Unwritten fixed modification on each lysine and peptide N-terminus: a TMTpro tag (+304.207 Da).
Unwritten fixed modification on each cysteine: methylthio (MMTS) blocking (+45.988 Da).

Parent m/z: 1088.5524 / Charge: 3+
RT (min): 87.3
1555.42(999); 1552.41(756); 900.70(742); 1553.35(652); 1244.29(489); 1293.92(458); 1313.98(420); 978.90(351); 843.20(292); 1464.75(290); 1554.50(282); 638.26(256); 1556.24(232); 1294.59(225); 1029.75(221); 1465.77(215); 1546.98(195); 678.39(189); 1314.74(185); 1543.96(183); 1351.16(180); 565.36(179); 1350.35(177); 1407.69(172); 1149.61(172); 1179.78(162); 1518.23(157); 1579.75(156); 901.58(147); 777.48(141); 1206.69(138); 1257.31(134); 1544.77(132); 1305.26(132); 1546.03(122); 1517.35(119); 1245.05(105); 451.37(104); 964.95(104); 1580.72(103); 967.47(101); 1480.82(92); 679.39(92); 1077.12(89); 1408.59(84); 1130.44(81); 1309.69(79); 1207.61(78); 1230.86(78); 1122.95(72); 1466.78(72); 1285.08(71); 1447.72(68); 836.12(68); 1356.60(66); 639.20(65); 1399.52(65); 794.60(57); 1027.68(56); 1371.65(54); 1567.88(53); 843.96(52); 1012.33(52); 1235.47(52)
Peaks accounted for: 451.37 is y1, 565.36 is y2, 678.39 is y3, 777.48 is y4, 1206.69 is y7, 1464.75 is y9, 1579.75 is y10, 1257.31 is y18^2+, 1313.98 is y19^2+, 1371.65 is y20^2+, 638.26 is b3, 967.47 is b6, 1130.44 is b7, 1356.60 is b9, 843.20 is b12^2+, 900.70 is b13^2+, 964.95 is b14^2+, 1029.75 is b15^2+, 1122.95 is b16^2+, 1179.78 is b17^2+, 1244.29 is b18^2+, 1293.92 is b19^2+, 1350.35 is b20^2+, 1447.72 is y9-NH3, 639.20 is b3 iso1, 679.39 is y3 iso1, 1207.61 is y7 iso1, 1465.77 is y9 iso1, 1580.72 is y10 iso1
Top candidate: SMDLSEYIIRGDDEEWNEVLNK
P(correct): 99%
Molecular formula: C130[13C]14H225N31[15N]4O48S | Calculated mass: 3262.6313 Da | Error: +1.2 ppm | Explained intensity: 46% | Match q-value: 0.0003 | Source protein: RNA cytidine acetyltransferase (NAT10, Q9H0A0) | Protein positions: 957-978 | Organism: Homo sapiens | Observed mass: 3262.635 Da | Order not shown by the fragments: S1-M2, S5-E6, R10-D12

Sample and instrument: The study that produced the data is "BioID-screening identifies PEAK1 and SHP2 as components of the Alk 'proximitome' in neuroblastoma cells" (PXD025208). Organism: Homo sapiens. Conditions of this sample: strain: neuroblastoma cell line expressing inducible ALK-BirA*; material: cells; extract: streptavidin pull-down of biotinylated proteins. The peptides result from digestion with trypsin. Mass spectrometer: Orbitrap Fusion Lumos. Fragmentation method: CID. The fragment scans are low resolution (about ±0.5 m/z).